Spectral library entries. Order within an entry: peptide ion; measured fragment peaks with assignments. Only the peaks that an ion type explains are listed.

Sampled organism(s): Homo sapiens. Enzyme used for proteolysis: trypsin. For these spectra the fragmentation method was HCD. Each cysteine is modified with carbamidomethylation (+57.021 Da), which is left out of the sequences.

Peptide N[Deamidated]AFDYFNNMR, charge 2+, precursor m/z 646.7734
| 120.082 | 100 | imm F;
| 136.076 | 26 | imm Y;
| 158.093 | 6 | y1-17;
| 159.077 | 40 | a2;
| 175.120 | 16 | y1;
| 187.072 | 17 | b2;
| 191.119 | 7 | int AF-28;
| 219.114 | 2 | int AF;
| 229.096 | 3 | int NN;
| 235.109 | 11 | int FD-28;
| 251.104 | 5 | int DY-28;
| 262.120 | 4 | int FN;
| 263.104 | 23 | int FD;
| 279.099 | 4 | int DY;
| 283.146 | 9 | int YF-28;
| 306.163 | 11 | y2;
| 311.140 | 2 | int YF;
| 316.130 | 4 | b3-18;
| 334.141 | 7 | b3;
| 376.163 | 3 | int FNN;
| 420.205 | 14 | y3;
| 426.169 | 6 | int FDY;
| 431.157 | 5 | b4-18;
| 449.169 | 8 | b4;
| 517.221 | 10 | y4-17;
| 534.248 | 54 | y4;
| 612.237 | 2 | b5;
| 664.291 | 8 | y5-17;
| 681.317 | 100 | y5;
| 827.355 | 6 | y6-17;
| 844.381 | 97 | y6;
| 941.396 | 4 | y7-18;
| 942.387 | 7 | y7-17;
| 959.408 | 74 | y7;
| 1106.478 | 19 | y8
Confidence: 99%

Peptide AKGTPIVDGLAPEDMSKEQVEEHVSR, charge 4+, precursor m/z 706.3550
| 104.053 | 12 | imm M;
| 110.071 | 6 | imm H;
| 171.113 | 6 | int GL;
| 175.119 | 23 | y1;
| 183.149 | 14 | int PI-28;
| 199.107 | 14 | int TP;
| 200.139 | 7 | b2;
| 211.143 | 6 | int PI;
| 227.101 | 12 | int PE;
| 228.133 | 11 | b5^2;
| 262.151 | 17 | y2;
| 342.130 | 23 | int PED;
| 358.210 | 5 | b4;
| 498.278 | 16 | y4;
| 568.342 | 14 | b6;
| 600.611 | 55 | y15^3;
| 627.319 | 13 | y5;
| 664.333 | 13 | y11^2;
| 756.363 | 20 | y6;
| 839.458 | 30 | b9;
| 851.887 | 26 | y14^2;
| 855.425 | 17 | y7;
| 891.408 | 5 | y15-18^2;
| 900.413 | 100 | y15^2;
| 935.933 | 25 | y16^2;
| 952.541 | 24 | b10;
| 983.479 | 15 | y8;
| 1005.561 | 5 | b11-18;
| 1020.983 | 10 | y18^2;
| 1023.587 | 9 | b11;
| 1112.515 | 23 | y9;
| 1128.036 | 6 | y20^2;
| 1327.641 | 11 | y11
Confidence: 99%

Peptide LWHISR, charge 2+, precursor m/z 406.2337
| 110.072 | 27 | imm H;
| 158.093 | 3 | y1-17;
| 159.092 | 11 | imm W;
| 175.120 | 20 | y1;
| 201.124 | 8 | int IS;
| 223.157 | 15 | int HI-28;
| 245.127 | 3 | y2-17;
| 251.151 | 18 | int HI;
| 256.652 | 37 | y4^2;
| 262.152 | 22 | y2;
| 272.176 | 21 | a2;
| 300.173 | 6 | b2;
| 324.147 | 7 | int WH;
| 341.178 | 11 | y5-17^2;
| 349.691 | 6 | y5^2;
| 357.227 | 3 | y3-18;
| 375.237 | 46 | y3;
| 437.231 | 8 | b3;
| 494.284 | 5 | y4-18;
| 495.273 | 6 | y4-17;
| 512.296 | 100 | y4;
| 698.379 | 13 | y5
Confidence: 98%